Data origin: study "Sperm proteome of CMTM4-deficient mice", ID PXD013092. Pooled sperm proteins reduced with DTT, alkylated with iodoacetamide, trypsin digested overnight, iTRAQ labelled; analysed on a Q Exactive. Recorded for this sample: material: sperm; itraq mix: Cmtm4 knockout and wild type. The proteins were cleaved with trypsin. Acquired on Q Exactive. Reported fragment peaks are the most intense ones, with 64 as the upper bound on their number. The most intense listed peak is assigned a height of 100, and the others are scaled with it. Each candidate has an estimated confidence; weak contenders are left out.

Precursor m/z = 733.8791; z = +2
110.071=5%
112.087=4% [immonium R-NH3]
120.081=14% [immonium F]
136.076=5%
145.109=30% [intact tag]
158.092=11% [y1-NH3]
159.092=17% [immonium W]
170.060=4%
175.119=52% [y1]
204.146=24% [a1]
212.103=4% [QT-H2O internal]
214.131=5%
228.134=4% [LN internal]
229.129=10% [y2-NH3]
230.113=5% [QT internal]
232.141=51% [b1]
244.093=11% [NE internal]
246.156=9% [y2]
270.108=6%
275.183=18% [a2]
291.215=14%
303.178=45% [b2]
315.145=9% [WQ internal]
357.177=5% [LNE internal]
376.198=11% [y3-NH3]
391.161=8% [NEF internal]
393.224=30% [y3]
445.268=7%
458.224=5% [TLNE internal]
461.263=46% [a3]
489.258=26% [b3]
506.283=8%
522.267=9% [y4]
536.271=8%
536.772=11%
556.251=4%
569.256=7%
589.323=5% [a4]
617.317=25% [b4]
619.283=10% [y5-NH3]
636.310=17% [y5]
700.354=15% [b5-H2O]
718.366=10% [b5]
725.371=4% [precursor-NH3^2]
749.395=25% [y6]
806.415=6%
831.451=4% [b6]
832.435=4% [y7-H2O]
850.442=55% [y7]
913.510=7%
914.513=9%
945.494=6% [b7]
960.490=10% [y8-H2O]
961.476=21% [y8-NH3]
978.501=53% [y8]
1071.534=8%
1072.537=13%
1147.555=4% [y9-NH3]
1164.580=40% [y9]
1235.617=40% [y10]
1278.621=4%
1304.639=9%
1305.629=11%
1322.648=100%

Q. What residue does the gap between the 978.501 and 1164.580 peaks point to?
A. Here the gap is 186.079, a match for tryptophan (W) with its residue mass of 186.079.

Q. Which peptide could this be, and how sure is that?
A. [iTRAQ4plex]-SAWQTLNEFAR (confident)

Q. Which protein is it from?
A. SEC23-interacting protein (Sec23ip, Q6NZC7), residues 878 to 888.

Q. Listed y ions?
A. y1, y2, y3, y4, y5, y6, y7, y8, y9 and y10.